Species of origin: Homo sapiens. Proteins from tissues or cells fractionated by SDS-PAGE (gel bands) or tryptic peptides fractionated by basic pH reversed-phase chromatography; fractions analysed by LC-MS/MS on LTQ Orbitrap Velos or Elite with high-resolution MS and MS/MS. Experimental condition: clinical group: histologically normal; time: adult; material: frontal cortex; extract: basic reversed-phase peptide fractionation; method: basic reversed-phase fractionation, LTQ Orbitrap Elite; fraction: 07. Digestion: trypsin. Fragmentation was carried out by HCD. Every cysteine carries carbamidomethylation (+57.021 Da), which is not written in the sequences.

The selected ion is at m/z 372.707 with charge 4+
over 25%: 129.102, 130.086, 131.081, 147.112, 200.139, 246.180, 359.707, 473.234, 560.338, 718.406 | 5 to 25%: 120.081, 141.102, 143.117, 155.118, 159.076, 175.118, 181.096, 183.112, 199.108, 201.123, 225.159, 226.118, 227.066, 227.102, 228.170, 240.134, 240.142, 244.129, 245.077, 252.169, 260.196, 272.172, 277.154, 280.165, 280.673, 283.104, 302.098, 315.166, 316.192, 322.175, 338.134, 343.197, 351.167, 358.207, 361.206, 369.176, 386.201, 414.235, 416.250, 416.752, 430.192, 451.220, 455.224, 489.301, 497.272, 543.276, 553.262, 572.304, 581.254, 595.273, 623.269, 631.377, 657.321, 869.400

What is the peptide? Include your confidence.
NLKEDGISAAKDVK [high, 99%]

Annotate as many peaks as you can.
y1 +K 147.112
y2 +V 246.180
y3 +D 361.206
y4 +K 489.301
y5 +A 560.338
y5++ 280.673
y6 +A 631.377
y6++ 316.192
y7 +S 718.406
y7++ 359.707
y7+++ 240.142
y8++ +I 416.250
b6 657.321
y1-H2O 129.102
y1-NH3 130.086
y2-H2O 228.170
y3-H2O 343.197
a2 200.139
int SA-CO 131.081
int SA 159.076
int IS-H2O 183.112
int IS 201.123
int ED-H2O 227.066
int KD 244.129
int ED 245.077
int EDG 302.098
int AKD 315.166
int SAAK 358.207
int AAKD 386.201
int AKDV 414.235
int KEDG 430.192
y8++ 13C 416.752

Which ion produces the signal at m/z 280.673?
m/z 280.673 is due to y5++, that is, the last 5 residues (AKDVK), charge 2+.